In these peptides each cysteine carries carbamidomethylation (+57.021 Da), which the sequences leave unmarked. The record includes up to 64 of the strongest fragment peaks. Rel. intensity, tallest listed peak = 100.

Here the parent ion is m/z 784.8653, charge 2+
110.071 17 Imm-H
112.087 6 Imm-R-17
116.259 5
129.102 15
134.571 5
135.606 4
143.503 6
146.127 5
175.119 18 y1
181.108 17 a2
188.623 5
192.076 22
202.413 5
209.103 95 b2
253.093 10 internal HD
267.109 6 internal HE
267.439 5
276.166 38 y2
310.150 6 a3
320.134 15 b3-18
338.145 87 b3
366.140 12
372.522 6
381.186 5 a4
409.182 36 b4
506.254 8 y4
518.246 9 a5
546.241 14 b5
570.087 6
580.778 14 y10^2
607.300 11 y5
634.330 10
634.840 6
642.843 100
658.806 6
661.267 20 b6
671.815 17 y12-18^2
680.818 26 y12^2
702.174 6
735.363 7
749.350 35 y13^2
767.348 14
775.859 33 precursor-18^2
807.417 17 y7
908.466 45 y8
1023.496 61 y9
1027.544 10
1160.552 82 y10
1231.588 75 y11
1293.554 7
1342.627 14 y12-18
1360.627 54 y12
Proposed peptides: {"AHEAHDTSLTTETR": 0.99}
Modifications: none | Molecular formula: C63H101N21O26 | Calculated mass: 1567.7227 Da | Precursor mass error: -4.2 ppm | Backbone bonds with an ion: 11 of 13 | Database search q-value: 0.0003 | Residues whose order the peaks leave open: S8-L9, T11-E12

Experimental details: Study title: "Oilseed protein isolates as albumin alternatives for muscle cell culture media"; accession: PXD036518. Conditions of this sample: organism: Brassica napus; material: rapeseed protein isolate; extract: alkaline extraction, acid precipitation, soluble at pH 7.2, ultrafiltration 3 kDa. Enzyme: trypsin. Acquired on Orbitrap Exploris 480 with HCD.